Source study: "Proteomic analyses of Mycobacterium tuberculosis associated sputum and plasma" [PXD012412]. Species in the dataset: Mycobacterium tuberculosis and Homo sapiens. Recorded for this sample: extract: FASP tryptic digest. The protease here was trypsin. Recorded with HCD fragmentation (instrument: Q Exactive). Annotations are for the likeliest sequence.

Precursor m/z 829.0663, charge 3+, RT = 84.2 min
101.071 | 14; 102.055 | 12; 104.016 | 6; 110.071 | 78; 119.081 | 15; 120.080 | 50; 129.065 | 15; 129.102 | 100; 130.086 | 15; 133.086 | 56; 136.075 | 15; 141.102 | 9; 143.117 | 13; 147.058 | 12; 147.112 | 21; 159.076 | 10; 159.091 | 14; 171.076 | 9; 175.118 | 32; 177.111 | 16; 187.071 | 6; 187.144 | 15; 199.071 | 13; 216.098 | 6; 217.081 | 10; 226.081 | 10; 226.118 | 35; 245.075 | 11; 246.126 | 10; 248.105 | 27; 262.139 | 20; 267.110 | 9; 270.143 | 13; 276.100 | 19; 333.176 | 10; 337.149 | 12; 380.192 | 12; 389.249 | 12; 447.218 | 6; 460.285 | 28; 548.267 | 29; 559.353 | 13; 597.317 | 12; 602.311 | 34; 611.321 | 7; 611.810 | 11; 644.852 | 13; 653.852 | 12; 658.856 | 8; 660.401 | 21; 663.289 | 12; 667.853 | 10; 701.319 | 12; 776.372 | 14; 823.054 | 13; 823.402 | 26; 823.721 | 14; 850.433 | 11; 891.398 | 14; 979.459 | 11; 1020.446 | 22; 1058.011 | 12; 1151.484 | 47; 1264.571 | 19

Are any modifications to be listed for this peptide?
No modifications to list.

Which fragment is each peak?
y1 +K (147.112), y2 +D (262.139), y3 +A (333.176), y4 +N (447.218), y5 +T (548.267), y6 +D (663.289), y7 +L (776.372), y8 +D (891.398), y9 +E (1020.446), y10 +M (1151.484), y11 +I (1264.571), y12++ +H (701.319), b10++ (611.321), b11++ +I (667.853), y1-H2O (129.102), y1-NH3 (130.086), b2-H2O (226.081), b10-H2O++ (602.311), b11-H2O++ (658.856), a1 (102.055), a2 (216.098), prec-H2O+++ (823.054), int IEH (380.192), H immonium (110.071)

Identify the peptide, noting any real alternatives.
* ENKNEKVIEHIMEDLDTNADK: 99%

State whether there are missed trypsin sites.
Missed cleavage count: 2; located after K3 and K6.

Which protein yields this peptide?
Protein S100-A9 (S100A9, P06702, Homo sapiens), residues 52 to 72.